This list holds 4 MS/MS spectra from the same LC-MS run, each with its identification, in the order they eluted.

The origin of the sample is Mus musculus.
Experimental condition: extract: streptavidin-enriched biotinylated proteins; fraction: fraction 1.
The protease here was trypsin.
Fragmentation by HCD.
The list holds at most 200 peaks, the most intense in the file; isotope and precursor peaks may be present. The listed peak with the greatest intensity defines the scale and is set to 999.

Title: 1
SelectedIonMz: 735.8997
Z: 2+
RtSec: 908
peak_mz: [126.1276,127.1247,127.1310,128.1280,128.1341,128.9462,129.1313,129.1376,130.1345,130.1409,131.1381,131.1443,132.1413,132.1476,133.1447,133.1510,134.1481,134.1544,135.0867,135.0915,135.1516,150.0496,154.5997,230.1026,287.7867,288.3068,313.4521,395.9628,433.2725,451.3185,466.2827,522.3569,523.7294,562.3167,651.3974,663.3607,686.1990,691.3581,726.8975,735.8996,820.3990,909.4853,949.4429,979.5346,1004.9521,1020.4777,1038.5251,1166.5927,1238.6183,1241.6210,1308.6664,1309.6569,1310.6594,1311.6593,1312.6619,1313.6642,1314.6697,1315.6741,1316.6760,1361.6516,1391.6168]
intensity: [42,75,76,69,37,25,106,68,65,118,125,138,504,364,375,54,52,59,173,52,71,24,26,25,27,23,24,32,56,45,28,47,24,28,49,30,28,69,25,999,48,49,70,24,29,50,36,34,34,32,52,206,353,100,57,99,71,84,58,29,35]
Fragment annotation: y1 +K(tmtpro) = 451.3185, y2 +A = 522.3569, y3 +E = 651.3974, y5 +EE = 909.4853, y6 +E = 1038.5251, b1 +(tmtpro)-Q = 433.2725, b2 +E = 562.3167, b3 +E = 691.3581, b4 +E = 820.3990, b5 +E = 949.4429, b6 +A = 1020.4777, a3 = 663.3607, parent-H2O^2 = 726.8975, parent^2 = 735.8996, tag reporter = 126.1276, tag reporter = 127.1247, tag reporter = 127.1310, tag reporter = 128.1280, tag reporter = 128.1341, tag reporter = 129.1313, tag reporter = 129.1376, tag reporter = 130.1345, tag reporter = 130.1409, tag reporter = 131.1381, tag reporter = 131.1443, tag reporter = 132.1413, tag reporter = 132.1476, tag reporter = 133.1447, tag reporter = 133.1510, tag reporter = 134.1481, tag reporter = 134.1544, tag reporter = 135.1516
Likeliest peptide: (tmtpro)-QEEEEAK(tmtpro)
How sure: 99%
Modified residues: a TMTpro tag on the N-terminus and a TMTpro tag on K7
Molecular formula: C50[13C]14H105N11[15N]4O23
Bonds covered: 6 of 6
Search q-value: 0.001

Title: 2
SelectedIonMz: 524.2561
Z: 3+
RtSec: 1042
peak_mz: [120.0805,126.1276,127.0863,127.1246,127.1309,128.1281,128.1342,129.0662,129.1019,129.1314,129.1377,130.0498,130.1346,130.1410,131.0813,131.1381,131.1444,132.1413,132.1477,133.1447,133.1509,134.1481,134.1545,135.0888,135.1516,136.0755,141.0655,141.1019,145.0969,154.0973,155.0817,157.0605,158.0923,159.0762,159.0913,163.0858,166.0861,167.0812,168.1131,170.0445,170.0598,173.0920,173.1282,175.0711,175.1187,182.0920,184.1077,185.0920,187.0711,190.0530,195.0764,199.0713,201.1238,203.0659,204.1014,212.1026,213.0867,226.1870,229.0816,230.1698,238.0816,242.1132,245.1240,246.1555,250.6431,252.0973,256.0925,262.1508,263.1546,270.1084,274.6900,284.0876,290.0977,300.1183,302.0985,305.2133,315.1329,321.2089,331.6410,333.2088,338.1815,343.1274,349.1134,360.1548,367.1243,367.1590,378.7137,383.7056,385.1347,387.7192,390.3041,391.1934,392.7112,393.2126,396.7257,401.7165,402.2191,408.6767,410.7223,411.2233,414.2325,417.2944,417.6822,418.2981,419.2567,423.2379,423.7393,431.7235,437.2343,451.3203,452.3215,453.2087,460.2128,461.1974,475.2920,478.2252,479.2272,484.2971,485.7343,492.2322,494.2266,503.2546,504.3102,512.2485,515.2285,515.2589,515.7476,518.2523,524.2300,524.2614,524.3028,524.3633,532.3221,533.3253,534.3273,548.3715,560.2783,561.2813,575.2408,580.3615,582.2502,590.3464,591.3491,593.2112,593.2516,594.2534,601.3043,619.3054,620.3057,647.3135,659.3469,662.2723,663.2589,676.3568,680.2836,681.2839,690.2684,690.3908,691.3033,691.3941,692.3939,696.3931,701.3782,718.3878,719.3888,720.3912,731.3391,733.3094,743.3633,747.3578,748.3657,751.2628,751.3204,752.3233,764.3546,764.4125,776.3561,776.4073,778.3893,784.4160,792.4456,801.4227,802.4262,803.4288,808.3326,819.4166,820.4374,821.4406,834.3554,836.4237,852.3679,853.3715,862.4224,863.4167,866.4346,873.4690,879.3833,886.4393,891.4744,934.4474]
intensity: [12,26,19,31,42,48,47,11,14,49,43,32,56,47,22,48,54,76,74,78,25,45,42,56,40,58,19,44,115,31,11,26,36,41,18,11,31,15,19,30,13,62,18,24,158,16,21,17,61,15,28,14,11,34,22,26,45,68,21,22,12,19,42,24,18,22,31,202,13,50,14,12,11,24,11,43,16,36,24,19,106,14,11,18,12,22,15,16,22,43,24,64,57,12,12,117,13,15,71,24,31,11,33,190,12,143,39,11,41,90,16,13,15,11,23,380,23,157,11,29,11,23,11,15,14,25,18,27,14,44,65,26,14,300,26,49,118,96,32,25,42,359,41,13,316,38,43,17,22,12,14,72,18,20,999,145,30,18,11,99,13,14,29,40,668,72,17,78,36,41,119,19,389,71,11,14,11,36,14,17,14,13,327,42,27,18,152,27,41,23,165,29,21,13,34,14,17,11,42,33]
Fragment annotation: y1 +R = 175.1187, y2 +S = 262.1508, y3 +E = 391.1934, y4 +S = 478.2252, y5 +D = 593.2516, y6 +S = 680.2836, y7 +A = 751.3204, y8 +T = 852.3679, b1 +(tmtpro)-L = 418.2981, b2 +D = 533.3253, b3 +G = 590.3464, b4 +E = 719.3888, b5 +T = 820.4374, b6 +A = 891.4744, y1-NH3 = 158.0923, y2-NH3 = 245.1240, y4-H2O = 460.2128, y4-NH3 = 461.1974, y5-H2O = 575.2408, y6-H2O = 662.2723, y6-NH3 = 663.2589, y6-H2O^2 = 331.6410, y7-H2O = 733.3094, y7-H2O^2 = 367.1590, y8-H2O = 834.3554, y8-H2O^2 = 417.6822, b4-H2O = 701.3782, b5-H2O = 802.4262, b6-H2O = 873.4690, a1 = 390.3041, a4 = 691.3941, a5 = 792.4456, parent-H2O^3 = 518.2523, AS-CO internal = 131.0813, AS-H2O internal = 141.0655, TA-CO internal = 145.0969, TA-H2O internal = 155.0817, AS internal = 159.0762, TA internal = 173.0920, SD-CO internal = 175.0711, GE internal = 187.0711, SD internal = 203.0659, DGE-H2O internal = 284.0876, SDS internal = 290.0977, DGE internal = 302.0985, cleaved tag = 305.2133, tag reporter = 126.1276, tag reporter = 127.1246, tag reporter = 127.1309, tag reporter = 128.1281, tag reporter = 128.1342, tag reporter = 129.1314, tag reporter = 129.1377, tag reporter = 130.1346, tag reporter = 130.1410, tag reporter = 131.1381, tag reporter = 131.1444, tag reporter = 132.1413, tag reporter = 132.1477, tag reporter = 133.1447, tag reporter = 133.1509, tag reporter = 134.1481, tag reporter = 134.1545, tag reporter = 135.1516, y2 iso1 = 263.1546, y4 iso1 = 479.2272, b2 iso1 = 534.3273, b3 iso1 = 591.3491, y5 iso1 = 594.2534, y6 iso1 = 681.2839, a4 iso1 = 692.3939, b4 iso1 = 720.3912, y7 iso1 = 752.3233, b5-H2O iso1 = 803.4288, b5 iso1 = 821.4406, y8 iso1 = 853.3715
Likeliest peptide: (tmtpro)-LDGETASDSESR
How sure: 99%
Modified residues: a TMTpro tag on the N-terminus
Molecular formula: C56[13C]7H104N16[15N]2O28
Bonds covered: 11 of 11
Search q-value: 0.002

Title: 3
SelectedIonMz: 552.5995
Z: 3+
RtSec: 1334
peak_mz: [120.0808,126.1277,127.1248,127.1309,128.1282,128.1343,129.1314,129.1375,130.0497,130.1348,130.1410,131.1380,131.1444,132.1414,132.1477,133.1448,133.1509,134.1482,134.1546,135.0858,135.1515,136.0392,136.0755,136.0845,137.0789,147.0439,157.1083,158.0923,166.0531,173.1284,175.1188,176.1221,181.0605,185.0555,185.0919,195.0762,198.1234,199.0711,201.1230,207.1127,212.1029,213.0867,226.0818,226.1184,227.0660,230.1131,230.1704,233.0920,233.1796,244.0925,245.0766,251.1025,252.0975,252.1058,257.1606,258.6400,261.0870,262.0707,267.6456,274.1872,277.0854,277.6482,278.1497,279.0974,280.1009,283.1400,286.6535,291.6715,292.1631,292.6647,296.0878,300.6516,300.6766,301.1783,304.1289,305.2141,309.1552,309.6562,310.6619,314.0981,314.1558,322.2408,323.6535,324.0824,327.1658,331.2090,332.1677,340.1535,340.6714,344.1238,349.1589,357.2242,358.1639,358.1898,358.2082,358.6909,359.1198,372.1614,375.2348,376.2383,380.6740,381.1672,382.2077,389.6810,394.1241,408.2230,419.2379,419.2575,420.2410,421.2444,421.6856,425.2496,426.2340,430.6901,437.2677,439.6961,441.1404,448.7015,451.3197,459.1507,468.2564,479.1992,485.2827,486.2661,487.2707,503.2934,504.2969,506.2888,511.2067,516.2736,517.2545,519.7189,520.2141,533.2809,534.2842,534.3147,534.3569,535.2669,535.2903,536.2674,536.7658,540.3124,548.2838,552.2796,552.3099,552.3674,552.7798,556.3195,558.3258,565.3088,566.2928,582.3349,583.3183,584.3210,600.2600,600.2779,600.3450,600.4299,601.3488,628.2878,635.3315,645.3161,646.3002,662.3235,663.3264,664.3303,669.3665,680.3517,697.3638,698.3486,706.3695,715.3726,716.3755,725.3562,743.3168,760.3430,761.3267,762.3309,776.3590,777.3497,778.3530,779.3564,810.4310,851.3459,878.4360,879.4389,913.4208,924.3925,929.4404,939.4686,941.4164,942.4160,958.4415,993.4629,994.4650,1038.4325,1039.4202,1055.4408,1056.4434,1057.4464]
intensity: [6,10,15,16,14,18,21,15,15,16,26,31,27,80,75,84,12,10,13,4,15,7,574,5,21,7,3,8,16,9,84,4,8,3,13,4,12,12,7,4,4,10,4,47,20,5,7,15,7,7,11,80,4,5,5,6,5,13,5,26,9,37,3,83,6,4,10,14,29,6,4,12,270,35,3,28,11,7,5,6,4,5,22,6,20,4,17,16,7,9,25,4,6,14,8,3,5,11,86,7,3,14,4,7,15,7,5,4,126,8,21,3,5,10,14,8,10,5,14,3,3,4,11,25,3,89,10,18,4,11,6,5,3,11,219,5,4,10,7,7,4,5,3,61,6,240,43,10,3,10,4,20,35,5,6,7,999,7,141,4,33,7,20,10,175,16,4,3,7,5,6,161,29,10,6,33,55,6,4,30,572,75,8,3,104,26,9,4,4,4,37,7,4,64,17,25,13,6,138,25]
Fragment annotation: y1 +R = 175.1188, y2 +V = 274.1872, y3 +T = 375.2348, y4 +Q = 503.2934, y5 +P = 600.3450, y5^2 = 300.6766, y6 +D = 715.3726, y6^2 = 358.1898, y7 +Y = 878.4360, y8 +D = 993.4629, b1 +(tmtpro)-D = 420.2410, b2 +N = 534.2842, b3 +E = 663.3264, b4 +D = 778.3530, b5 +Y = 941.4164, b6 +D = 1056.4434, y1-H2O = 157.1083, y1-NH3 = 158.0923, y2-NH3 = 257.1606, y3-H2O = 357.2242, y3-NH3 = 358.2082, y4-H2O = 485.2827, y4-NH3 = 486.2661, y5-H2O = 582.3349, y5-NH3 = 583.3183, y5-H2O^2 = 291.6715, y5-NH3^2 = 292.1631, y6-H2O = 697.3638, y6-NH3 = 698.3486, b2-H2O = 516.2736, b2-NH3 = 517.2545, b3-H2O = 645.3161, b3-NH3 = 646.3002, b4-H2O = 760.3430, b4-NH3 = 761.3267, b5-NH3 = 924.3925, b6-H2O = 1038.4325, b6-NH3 = 1039.4202, a2 = 506.2888, a3 = 635.3315, a5 = 913.4208, TV-CO internal = 173.1284, DP-CO internal = 185.0919, PQ-CO internal = 198.1234, TV internal = 201.1230, QT-H2O internal = 212.1029, DP internal = 213.0867, NE-H2O internal = 226.0818, PQ internal = 226.1184, ED-H2O internal = 227.0660, QT internal = 230.1131, NE internal = 244.0925, ED internal = 245.0766, DY-CO internal = 251.1025, DY internal = 279.0974, PQT-H2O internal = 309.1552, PQT internal = 327.1658, NED internal = 359.1198, DYD internal = 394.1241, PQTV internal = 426.2340, Y immonium = 136.0755, cleaved tag = 305.2141, tag reporter = 126.1277, tag reporter = 127.1248, tag reporter = 127.1309, tag reporter = 128.1282, tag reporter = 128.1343, tag reporter = 129.1314, tag reporter = 129.1375, tag reporter = 130.1348, tag reporter = 130.1410, tag reporter = 131.1380, tag reporter = 131.1444, tag reporter = 132.1414, tag reporter = 132.1477, tag reporter = 133.1448, tag reporter = 133.1509, tag reporter = 134.1482, tag reporter = 134.1546, tag reporter = 135.1515, Y immonium iso1 = 137.0789, y1 iso1 = 176.1221, DY-CO internal iso1 = 252.1058, DY internal iso1 = 280.1009, y5-NH3^2 iso1 = 292.6647, y5^2 iso1 = 301.1783, y6^2 iso1 = 358.6909, y3 iso1 = 376.2383, b1 iso1 = 421.2444, y4-NH3 iso1 = 487.2707, y4 iso1 = 504.2969, y5-NH3 iso1 = 584.3210, y5 iso1 = 601.3488, b3 iso1 = 664.3303, y6 iso1 = 716.3755, b4-NH3 iso1 = 762.3309, b4 iso1 = 779.3564, y7 iso1 = 879.4389, b5 iso1 = 942.4160, y8 iso1 = 994.4650, b6 iso1 = 1057.4464
Likeliest peptide: (tmtpro)-DNEDYDPQTVR
How sure: 99%
Modified residues: a TMTpro tag on the N-terminus
Molecular formula: C63[13C]7H107N17[15N]2O27
Bonds covered: 10 of 10
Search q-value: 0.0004

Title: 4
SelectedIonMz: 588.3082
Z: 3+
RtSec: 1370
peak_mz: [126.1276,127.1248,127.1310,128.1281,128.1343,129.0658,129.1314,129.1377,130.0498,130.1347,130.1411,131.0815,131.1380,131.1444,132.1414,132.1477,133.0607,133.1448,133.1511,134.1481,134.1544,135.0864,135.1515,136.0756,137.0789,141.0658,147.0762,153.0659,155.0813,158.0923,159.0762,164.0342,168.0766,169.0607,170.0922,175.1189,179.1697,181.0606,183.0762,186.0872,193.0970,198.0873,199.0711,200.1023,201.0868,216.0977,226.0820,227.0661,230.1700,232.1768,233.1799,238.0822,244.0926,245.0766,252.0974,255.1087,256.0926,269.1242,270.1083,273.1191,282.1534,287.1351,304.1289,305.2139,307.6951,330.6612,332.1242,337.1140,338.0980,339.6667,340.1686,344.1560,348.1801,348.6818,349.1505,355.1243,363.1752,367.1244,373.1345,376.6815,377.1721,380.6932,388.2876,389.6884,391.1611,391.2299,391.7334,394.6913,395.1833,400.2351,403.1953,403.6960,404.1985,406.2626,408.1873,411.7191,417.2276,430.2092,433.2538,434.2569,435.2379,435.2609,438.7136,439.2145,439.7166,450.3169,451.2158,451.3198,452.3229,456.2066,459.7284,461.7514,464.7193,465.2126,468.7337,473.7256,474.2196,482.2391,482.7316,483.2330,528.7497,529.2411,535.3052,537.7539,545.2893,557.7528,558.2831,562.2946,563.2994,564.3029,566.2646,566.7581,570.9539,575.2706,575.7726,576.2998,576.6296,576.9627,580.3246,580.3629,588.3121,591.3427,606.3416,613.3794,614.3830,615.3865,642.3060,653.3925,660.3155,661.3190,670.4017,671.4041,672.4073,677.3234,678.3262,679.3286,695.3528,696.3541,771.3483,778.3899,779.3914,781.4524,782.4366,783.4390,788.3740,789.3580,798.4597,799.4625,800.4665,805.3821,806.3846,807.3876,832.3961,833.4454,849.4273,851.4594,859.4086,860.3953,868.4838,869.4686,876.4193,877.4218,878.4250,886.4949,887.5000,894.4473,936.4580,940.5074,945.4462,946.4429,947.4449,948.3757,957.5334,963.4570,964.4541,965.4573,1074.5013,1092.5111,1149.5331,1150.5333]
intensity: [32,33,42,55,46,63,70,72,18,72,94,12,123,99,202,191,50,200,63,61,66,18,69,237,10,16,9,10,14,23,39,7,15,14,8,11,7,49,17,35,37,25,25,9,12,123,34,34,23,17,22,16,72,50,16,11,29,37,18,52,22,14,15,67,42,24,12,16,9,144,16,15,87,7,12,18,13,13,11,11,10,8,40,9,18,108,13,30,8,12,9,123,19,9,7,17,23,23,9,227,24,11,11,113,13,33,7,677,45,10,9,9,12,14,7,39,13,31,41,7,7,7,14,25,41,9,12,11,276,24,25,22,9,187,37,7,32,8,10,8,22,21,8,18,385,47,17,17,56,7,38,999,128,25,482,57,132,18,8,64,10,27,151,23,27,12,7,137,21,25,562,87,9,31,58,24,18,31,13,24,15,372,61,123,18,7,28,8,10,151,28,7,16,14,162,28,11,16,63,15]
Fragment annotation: y1 +K(tmtpro) = 451.3198, y2 +Y = 614.3830, y2^2 = 307.6951, y3 +G = 671.4041, y4 +Q = 799.4625, y4^2 = 400.2351, y5 +S = 886.4949, y6 +A = 957.5334, b1 +(tmtpro)-E = 434.2569, b2 +E = 563.2994, b3 +D = 678.3262, b4 +Q = 806.3846, b5 +A = 877.4218, b6 +S = 964.4541, b7 +Q = 1092.5111, b8 +G = 1149.5331, y3-H2O = 653.3925, y4-H2O = 781.4524, y4-NH3 = 782.4366, y5-H2O = 868.4838, y5-NH3 = 869.4686, y5-NH3^2 = 435.2379, y6-NH3 = 940.5074, b2-H2O = 545.2893, b3-H2O = 660.3155, b4-H2O = 788.3740, b4-NH3 = 789.3580, b5-H2O = 859.4086, b5-NH3 = 860.3953, b6-H2O = 946.4429, b7-H2O = 1074.5013, a1 = 406.2626, a2 = 535.3052, a4 = 778.3899, a5 = 849.4273, a6 = 936.4580, parent^3 = 588.3121, AS-CO internal = 131.0815, AS-H2O internal = 141.0658, QG-CO internal = 158.0923, AS internal = 159.0762, QG internal = 186.0872, SQ-H2O internal = 198.0873, QA internal = 200.1023, SQ internal = 216.0977, ED-H2O internal = 227.0661, DQ internal = 244.0926, ED internal = 245.0766, SQG-H2O internal = 255.1087, QAS-H2O internal = 269.1242, SQG internal = 273.1191, QAS internal = 287.1351, ASQG internal = 344.1560, QGY internal = 349.1505, EDQ-H2O internal = 355.1243, EDQ internal = 373.1345, Y immonium = 136.0756, cleaved tag = 305.2139, tag reporter = 126.1276, tag reporter = 127.1248, tag reporter = 127.1310, tag reporter = 128.1281, tag reporter = 128.1343, tag reporter = 129.1314, tag reporter = 129.1377, tag reporter = 130.1347, tag reporter = 130.1411, tag reporter = 131.1380, tag reporter = 131.1444, tag reporter = 132.1414, tag reporter = 132.1477, tag reporter = 133.1448, tag reporter = 133.1511, tag reporter = 134.1481, tag reporter = 134.1544, tag reporter = 135.1515, Y immonium iso1 = 137.0789, b1 iso1 = 435.2609, y1 iso1 = 452.3229, b2 iso1 = 564.3029, y2 iso1 = 615.3865, b3-H2O iso1 = 661.3190, y3 iso1 = 672.4073, b3 iso1 = 679.3286, a4 iso1 = 779.3914, y4-NH3 iso1 = 783.4390, y4 iso1 = 800.4665, b4 iso1 = 807.3876, b5 iso1 = 878.4250, y5 iso1 = 887.5000, b6-H2O iso1 = 947.4449, b6 iso1 = 965.4573, b8 iso1 = 1150.5333
Likeliest peptide: (tmtpro)-EEDQASQGYK(tmtpro)
How sure: 99%
Modified residues: a TMTpro tag on the N-terminus and a TMTpro tag on K10
Molecular formula: C63[13C]14H121N15[15N]4O27
Bonds covered: 9 of 9
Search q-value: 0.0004